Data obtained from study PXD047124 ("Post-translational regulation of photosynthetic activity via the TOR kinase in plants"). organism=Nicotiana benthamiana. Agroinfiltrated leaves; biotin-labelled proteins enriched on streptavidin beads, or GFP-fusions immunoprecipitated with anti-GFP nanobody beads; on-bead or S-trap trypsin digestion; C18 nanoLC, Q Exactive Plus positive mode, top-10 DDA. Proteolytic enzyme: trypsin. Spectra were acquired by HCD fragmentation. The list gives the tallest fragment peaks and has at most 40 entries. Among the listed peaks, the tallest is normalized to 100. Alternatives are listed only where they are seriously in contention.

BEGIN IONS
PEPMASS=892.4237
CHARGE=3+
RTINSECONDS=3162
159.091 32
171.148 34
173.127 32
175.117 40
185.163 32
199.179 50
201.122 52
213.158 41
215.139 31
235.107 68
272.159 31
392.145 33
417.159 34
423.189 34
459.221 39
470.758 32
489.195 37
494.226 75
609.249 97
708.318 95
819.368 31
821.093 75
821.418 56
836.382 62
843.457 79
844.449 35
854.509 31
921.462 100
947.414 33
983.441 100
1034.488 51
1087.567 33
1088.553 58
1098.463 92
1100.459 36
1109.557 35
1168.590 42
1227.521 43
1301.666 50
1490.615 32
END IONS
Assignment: LLKPFDEPFVDFEDFQVDAM[+15.9949]EK (99%)
Calculated mass: 2674.2513 Da | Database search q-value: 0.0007 | Observed mass: 2674.249 Da
Peak assignments: 199.179 -> a2, 392.145 -> int. FDE, 423.189 -> y3, 459.221 -> int. PFVD, 470.758 -> b8 2+, 489.195 -> int. PFDE, 494.226 -> y4, 609.249 -> y5, 708.318 -> y6, 836.382 -> y7, 843.457 -> b7, 983.441 -> y8, 1087.567 -> b9, 1098.463 -> y9, 1227.521 -> y10, 1301.666 -> b11